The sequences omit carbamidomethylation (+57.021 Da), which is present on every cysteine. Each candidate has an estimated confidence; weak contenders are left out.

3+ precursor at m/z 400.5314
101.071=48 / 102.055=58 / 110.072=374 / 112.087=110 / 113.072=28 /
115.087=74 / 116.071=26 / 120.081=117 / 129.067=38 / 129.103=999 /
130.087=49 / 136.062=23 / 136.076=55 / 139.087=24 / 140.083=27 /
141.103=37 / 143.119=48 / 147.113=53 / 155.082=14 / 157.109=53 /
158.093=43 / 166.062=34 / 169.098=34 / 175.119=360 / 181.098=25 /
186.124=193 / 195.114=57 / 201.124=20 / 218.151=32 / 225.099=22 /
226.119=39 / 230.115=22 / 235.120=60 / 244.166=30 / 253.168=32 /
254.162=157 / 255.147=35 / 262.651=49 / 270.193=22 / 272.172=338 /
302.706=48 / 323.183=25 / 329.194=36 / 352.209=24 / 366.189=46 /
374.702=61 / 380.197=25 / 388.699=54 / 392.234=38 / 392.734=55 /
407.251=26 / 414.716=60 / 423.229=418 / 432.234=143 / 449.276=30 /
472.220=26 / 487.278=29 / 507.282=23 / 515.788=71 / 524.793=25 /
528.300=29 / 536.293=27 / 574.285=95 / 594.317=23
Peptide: AGKPHNRS[+79.9663]PR
Conf.: 99%
Molecular formula: C46H79N20O16P
Monoisotopic mass: 1198.5721 Da
Mass error: +0.3 ppm
Cleavages seen: 4 of 9
Measured neutral mass: 1198.572 Da
Residues whose order the peaks leave open: A1-G2, P4-S8
Labelled peaks:
101.071=48 [a2] / 102.055=58 [unknown] / 110.072=374 [imm. H] / 112.087=110 [imm. R-NH3] / 113.072=28 [unknown] /
115.087=74 [unknown] / 116.071=26 [unknown] / 120.081=117 [b3-H2O++] / 129.067=38 [b2] / 129.103=999 [unknown] /
130.087=49 [unknown] / 136.062=23 [unknown] / 136.076=55 [unknown] / 139.087=24 [unknown] / 140.083=27 [unknown] /
141.103=37 [unknown] / 143.119=48 [unknown] / 147.113=53 [unknown] / 155.082=14 [unknown] / 157.109=53 [y1-H2O] /
158.093=43 [y1-NH3] / 166.062=34 [unknown] / 169.098=34 [b4-NH3++] / 175.119=360 [y1] / 181.098=25 [unknown] /
186.124=193 [unknown] / 195.114=57 [unknown] / 201.124=20 [unknown] / 218.151=32 [unknown] / 225.099=22 [unknown] /
226.119=39 [unknown] / 230.115=22 [unknown] / 235.120=60 [unknown] / 244.166=30 [unknown] / 253.168=32 [unknown] /
254.162=157 [y2-H2O] / 255.147=35 [y2-NH3] / 262.651=49 [unknown] / 270.193=22 [unknown] / 272.172=338 [y2] /
302.706=48 [unknown] / 323.183=25 [unknown] / 329.194=36 [unknown] / 352.209=24 [unknown] / 366.189=46 [unknown] /
374.702=61 [y6-H3PO4++] / 380.197=25 [unknown] / 388.699=54 [unknown] / 392.234=38 [unknown] / 392.734=55 [unknown] /
407.251=26 [unknown] / 414.716=60 [unknown] / 423.229=418 [y7-H3PO4++] / 432.234=143 [unknown] / 449.276=30 [unknown] /
472.220=26 [y7++] / 487.278=29 [y8-H3PO4++] / 507.282=23 [unknown] / 515.788=71 [y9-H3PO4++] / 524.793=25 [unknown] /
528.300=29 [unknown] / 536.293=27 [unknown] / 574.285=95 [unknown] / 594.317=23 [unknown]

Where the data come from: Source species: Neurospora crassa. Sample details: strain: FGSC 2489; genotype: wild type; medium: Vogel's salts, pre-grown on 2% sucrose; treatment: D-xylose; dose: 2 mM; time: 2 minute; extract: IMAC phosphopeptide enrichment. Instrument = Q Exactive.